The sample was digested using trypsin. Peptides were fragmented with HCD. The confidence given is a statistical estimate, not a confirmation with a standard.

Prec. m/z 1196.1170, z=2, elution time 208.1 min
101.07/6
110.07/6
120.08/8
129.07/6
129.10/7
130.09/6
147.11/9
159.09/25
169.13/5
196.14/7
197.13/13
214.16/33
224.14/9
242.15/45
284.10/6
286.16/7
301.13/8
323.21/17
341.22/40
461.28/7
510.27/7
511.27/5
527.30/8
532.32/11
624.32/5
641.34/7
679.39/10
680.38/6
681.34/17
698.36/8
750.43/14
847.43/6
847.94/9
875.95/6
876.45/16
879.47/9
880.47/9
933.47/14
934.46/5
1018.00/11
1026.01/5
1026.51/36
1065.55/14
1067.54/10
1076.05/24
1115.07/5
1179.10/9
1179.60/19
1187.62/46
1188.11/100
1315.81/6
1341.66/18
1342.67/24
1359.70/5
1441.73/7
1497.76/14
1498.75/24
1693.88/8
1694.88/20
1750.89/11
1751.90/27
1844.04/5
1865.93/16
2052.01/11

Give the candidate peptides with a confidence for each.
1. QIVWNGPVGVFEWEAFARGTK (prob. 99%)

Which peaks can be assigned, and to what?
p-NH3(2+) iso1 at 1188.11; p-NH3(2+) at 1187.62; b2 at 242.15; b3 at 341.22; a2 at 214.16; immonium W at 159.09; y11 iso1 at 1342.67; y11 at 1341.66; b6-NH3 at 681.34; b3-H2O at 323.21; y7 at 750.43; y9 at 1065.55; y13 at 1497.76; internal PV at 197.13; y16 at 1750.89; y5 at 532.32; y6 at 679.39; y1 at 147.11; y15(2+) iso1 at 847.94; b2-H2O at 224.14; y8 iso1 at 880.47; y8 at 879.47; y15 at 1693.88; b4 at 527.30; immonium F at 120.08; internal WN at 301.13; b6 at 698.36; internal VW at 286.16; y1-H2O at 129.10; b4-NH3 at 510.27; b5 at 641.34; y4 at 461.28; a1 at 101.07; y15(2+) at 847.43; y1-NH3 at 130.09; y16(2+) at 875.95; internal PV-CO at 169.13; y18(2+) at 1026.01; b5-NH3 at 624.32